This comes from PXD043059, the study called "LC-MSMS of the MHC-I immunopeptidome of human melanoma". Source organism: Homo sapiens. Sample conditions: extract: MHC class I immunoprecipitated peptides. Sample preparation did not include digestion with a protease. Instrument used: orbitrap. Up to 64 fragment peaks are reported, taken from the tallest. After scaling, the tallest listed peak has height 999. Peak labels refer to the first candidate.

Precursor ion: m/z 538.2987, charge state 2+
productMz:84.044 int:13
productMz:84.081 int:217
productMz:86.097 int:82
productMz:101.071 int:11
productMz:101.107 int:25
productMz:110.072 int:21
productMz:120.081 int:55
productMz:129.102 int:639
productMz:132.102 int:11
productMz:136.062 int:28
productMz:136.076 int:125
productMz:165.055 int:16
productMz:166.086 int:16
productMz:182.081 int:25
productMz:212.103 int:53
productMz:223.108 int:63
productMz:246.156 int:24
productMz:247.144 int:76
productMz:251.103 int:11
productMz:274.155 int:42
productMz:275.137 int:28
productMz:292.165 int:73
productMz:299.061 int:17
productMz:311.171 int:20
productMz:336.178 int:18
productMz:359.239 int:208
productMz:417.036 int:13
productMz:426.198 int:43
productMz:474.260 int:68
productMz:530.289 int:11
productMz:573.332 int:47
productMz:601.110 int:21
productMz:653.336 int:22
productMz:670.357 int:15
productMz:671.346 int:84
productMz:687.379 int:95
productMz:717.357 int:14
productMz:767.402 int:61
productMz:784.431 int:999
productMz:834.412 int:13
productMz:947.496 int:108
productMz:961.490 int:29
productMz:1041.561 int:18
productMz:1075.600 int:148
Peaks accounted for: 132.102 [y1], 359.239 [y3], 573.332 [y5], 687.379 [y6], 784.431 [y7], 947.496 [y8], 292.165 [b2], 717.357 [b6], 670.357 [y6-NH3], 767.402 [y7-NH3], 274.155 [b2-H2O], 275.137 [b2-NH3], 101.107 [a1], 212.103 [internal PN], 311.171 [internal PNV], 426.198 [internal PNVD], 653.336 [internal PNVDAR], 84.081 [K-NH3 immonium], 86.097 [L/I immonium], 136.076 [Y immonium]
Match: KYPNVDARL
Posterior probability: 0.99
PTMs: none | Precursor mass error: +0.6 ppm | Explained intensity: 61% | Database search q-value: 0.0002 | Order not fixed by the main ion series: V5-D6, A7-R8